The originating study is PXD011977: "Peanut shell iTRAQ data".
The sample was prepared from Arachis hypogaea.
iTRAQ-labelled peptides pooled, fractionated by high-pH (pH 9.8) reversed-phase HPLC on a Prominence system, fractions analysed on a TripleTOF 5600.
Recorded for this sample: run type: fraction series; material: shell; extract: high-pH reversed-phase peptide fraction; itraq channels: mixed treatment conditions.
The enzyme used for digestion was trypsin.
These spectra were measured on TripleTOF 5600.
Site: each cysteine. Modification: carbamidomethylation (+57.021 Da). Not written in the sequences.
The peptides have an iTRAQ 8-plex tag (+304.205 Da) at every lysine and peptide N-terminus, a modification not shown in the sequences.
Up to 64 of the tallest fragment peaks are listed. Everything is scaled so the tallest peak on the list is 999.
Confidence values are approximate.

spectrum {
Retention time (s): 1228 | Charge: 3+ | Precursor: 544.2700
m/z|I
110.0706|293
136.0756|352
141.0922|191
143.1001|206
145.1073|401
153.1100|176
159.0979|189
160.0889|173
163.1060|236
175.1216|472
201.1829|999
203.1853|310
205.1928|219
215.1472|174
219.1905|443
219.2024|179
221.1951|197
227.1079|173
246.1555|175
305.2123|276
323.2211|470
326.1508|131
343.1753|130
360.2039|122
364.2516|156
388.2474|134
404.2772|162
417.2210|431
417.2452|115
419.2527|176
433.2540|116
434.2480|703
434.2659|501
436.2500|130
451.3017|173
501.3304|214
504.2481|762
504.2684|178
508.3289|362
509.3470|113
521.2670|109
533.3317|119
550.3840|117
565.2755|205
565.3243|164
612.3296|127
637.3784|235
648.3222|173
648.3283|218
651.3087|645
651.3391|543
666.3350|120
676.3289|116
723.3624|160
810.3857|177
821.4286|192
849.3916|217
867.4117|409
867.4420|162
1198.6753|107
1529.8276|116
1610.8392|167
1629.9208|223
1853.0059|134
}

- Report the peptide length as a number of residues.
  13 residues in total.

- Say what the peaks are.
  504.2481 y5+
434.2480 b1+
651.3087 y6+
175.1216 y1+
417.2210 y4+
867.4117 b6+
305.2123 cleaved tag
648.3283 b3-H2O+
849.3916 b6-H2O+
821.4286 y8+
810.3857 b5+
246.1555 y2+
723.3624 b4+
343.1753 y3-NH3+
360.2039 y3+
666.3350 b3+

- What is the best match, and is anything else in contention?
  1. EMTGSGIFSGNAR (secure)

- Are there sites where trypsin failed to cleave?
  Count: 0.